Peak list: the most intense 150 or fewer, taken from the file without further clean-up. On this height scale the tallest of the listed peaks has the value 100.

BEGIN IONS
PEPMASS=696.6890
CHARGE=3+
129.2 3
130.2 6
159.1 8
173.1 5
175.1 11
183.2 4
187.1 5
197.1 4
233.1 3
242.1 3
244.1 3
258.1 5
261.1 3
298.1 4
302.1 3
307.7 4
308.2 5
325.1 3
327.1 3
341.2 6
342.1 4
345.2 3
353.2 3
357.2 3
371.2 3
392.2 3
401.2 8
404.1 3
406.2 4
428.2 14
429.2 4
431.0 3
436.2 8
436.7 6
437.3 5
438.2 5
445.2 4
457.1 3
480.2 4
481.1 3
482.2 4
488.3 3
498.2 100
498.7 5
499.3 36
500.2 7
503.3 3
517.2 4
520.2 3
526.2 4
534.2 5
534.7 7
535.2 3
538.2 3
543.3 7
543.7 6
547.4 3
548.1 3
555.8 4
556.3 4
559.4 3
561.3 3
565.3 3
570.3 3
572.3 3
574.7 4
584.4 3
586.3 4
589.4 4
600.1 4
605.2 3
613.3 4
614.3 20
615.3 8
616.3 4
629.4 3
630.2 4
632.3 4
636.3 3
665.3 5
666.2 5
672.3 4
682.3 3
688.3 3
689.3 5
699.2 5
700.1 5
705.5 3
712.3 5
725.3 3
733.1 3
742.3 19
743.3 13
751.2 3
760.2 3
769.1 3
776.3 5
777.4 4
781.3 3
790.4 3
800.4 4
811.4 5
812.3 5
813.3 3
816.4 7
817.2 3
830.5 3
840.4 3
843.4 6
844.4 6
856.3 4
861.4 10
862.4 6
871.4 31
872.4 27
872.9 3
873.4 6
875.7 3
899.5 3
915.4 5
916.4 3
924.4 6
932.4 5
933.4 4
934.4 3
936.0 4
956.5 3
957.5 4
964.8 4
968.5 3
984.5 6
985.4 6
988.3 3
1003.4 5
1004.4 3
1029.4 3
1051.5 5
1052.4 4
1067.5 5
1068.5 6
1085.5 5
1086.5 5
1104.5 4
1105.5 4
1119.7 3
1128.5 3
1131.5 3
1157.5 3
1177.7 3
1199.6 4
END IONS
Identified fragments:
159.1,Imm-W
175.1,y(1)
357.2,b(3)
401.2,y(3)
428.2,b(4)
429.2,b(4) isotope
498.2,y(4)
613.3,y(5)
614.3,b(5) or b(11)(2+)
742.3,b(6)
861.4,y(7)
862.4,y(7) isotope
871.4,b(7)
984.5,b(8)
1003.4,y(9)
1004.4,y(9) isotope
1085.5,b(9)
1104.5,y(10)
Suggested sequence: RLSAWQELTAATFDPPER - very strong, 99%
Modifications: none; Calculated monoisotopic mass: 2087.0436 Da; Explained intensity: 30%; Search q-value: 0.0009; From protein: OpcA protein (Tery_0685, Q118F2); Residues: 261-278; Observed mass: 2087.045 Da

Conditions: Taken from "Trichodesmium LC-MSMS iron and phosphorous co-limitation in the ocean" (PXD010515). Species of origin: Trichodesmium erythraeum IMS101. Recorded for this sample: strain: IMS101. Cleavage enzyme: trypsin. The mass spectrometer was Orbitrap Fusion. The fragment scans are low resolution (about ±0.5 m/z).